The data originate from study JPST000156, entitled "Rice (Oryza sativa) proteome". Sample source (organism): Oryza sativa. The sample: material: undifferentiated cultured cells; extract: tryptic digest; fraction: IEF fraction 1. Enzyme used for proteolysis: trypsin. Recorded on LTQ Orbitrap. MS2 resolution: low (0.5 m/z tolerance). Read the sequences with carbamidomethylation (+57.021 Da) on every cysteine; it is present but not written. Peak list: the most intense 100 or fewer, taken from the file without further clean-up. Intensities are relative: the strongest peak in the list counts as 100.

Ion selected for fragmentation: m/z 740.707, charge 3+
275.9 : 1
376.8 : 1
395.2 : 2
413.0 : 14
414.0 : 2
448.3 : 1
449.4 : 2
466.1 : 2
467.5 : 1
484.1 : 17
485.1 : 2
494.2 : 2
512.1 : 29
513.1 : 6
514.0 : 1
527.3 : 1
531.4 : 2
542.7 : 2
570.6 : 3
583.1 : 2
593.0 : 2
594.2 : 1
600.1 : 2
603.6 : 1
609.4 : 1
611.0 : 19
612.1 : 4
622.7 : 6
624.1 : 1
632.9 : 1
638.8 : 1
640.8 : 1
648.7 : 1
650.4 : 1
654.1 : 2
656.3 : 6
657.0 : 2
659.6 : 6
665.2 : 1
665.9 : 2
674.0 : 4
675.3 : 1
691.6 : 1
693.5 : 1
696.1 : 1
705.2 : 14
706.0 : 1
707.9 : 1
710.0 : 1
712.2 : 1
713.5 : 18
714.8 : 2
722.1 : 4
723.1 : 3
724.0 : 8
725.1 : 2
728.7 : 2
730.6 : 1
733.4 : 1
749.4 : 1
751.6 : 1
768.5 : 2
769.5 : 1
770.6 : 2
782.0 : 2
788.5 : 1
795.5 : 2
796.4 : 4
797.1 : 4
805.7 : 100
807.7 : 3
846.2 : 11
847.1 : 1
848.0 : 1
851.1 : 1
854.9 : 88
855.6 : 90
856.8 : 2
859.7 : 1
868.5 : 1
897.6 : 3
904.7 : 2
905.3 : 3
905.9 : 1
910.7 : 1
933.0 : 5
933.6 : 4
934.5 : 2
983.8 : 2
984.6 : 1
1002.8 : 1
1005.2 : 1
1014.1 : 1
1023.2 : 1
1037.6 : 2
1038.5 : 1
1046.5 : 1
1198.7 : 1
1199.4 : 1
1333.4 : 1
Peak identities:
897.6 → y8
449.4 → y8^2
656.3 → y12^2
713.5 → y13^2
805.7 → y15^2
854.9 → y16^2
933.0 → y18^2
413.0 → b4
512.1 → b5
611.0 → b6
1037.6 → b20^2
705.2 → y13-NH3^2
796.4 → y15-H2O^2
484.1 → a5
846.2 → y16-H2O^2 or y16-NH3^2
414.0 → b4 isotope
513.1 → b5 isotope
612.1 → b6 isotope
Top candidate: [Gln->pyro-Glu]-QDEGVVIANLDADKHTALAEK (99%)
PTMs: cyclisation to pyroglutamate on the N-terminus
Chemical formula: C95H154N26O35
Share of listed intensity explained: 60%
Cleavages seen: 8 of 20
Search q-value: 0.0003
Organism: Oryza sativa
Observed mass: 2219.099 Da
Order taken from the database: Q1-E3, I7-A8, L10-D13, K14-E20